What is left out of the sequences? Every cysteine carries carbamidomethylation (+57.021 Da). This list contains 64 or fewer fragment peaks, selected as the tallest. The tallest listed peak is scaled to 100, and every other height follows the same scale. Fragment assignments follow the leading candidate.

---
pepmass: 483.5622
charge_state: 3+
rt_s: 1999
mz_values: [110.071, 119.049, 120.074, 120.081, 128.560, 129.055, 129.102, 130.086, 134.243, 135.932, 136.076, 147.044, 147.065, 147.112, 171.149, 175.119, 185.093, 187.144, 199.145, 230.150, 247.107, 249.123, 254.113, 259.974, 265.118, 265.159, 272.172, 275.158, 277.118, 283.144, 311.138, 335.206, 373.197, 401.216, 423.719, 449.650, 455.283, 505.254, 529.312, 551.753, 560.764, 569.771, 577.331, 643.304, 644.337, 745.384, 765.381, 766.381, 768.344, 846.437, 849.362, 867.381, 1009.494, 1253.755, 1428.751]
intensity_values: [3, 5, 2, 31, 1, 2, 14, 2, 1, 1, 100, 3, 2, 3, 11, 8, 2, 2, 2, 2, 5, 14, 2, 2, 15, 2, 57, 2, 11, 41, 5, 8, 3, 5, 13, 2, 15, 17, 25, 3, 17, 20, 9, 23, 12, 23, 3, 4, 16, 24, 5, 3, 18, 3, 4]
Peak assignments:
175.119  y1
272.172  y2
401.216  y3
529.312  y4
265.159  y4^2
644.337  y5
745.384  y6
373.197  y6^2
846.437  y7
423.719  y7^2
1009.494  y8
505.254  y8^2
569.771  y9^2
643.304  y10^2
311.138  b2
560.764  y9-H2O^2
283.144  a2
247.107  YT-H2O internal
249.123  FE-CO internal
265.118  YT internal
277.118  FE internal
120.081  immonium F
136.076  immonium Y
Best hit: YFEYTTDKEPR (99%)
Elemental formula: C66H93N15O22 | Calculated monoisotopic mass: 1447.6620 Da | Precursor error: +1.9 ppm | Order not fixed by the main ion series: none

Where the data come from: The specimen is from Homo sapiens. Fragmentation technique: HCD.